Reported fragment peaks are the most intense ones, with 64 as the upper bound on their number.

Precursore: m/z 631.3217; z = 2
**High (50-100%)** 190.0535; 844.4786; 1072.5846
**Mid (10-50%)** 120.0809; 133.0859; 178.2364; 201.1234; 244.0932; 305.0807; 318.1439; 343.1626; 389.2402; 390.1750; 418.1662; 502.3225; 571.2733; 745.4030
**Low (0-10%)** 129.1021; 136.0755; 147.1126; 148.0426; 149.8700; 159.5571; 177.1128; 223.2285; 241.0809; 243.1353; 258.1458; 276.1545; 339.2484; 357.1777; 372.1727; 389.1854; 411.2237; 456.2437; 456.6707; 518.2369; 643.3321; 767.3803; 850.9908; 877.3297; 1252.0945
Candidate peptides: {"(+42.01)-M(+15.99)DIVNEILEK": 0.99}
Precursor mass error: +1.3 ppm
Explained intensity: 73%
Bond coverage: 8 of 9
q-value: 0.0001
Measured neutral mass: 1260.629 Da
Order not shown by the fragments: N5-E6
Labelled peaks:
129.10 → y1-H2O+
147.11 → y1+
190.05 → b1+
241.08 → b2-CH4SO+
243.14 → internal-EI
244.09 → internal-NE
258.15 → y2-H2O+
276.15 → y2+
305.08 → b2+
343.16 → internal-VNE
357.18 → internal-NEI
389.24 → y3+
390.18 → a3+
418.17 → b3+
456.24 → internal-IVNE
502.32 → y4+
745.40 → y6+
844.48 → y7+
1072.58 → y9+

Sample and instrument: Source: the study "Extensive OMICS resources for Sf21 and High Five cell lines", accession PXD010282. The study covers Spodoptera frugiperda and Trichoplusia ni. Experimental condition: strain: High Five; material: cells; extract: tryptic peptides, high pH reversed-phase prefractionated; method: MaxQuant Andromeda peak list, HCD FTMS. The sample was digested using trypsin. Processing: isotope clusters collapsed and converted to charge 1; other peaks left as measured.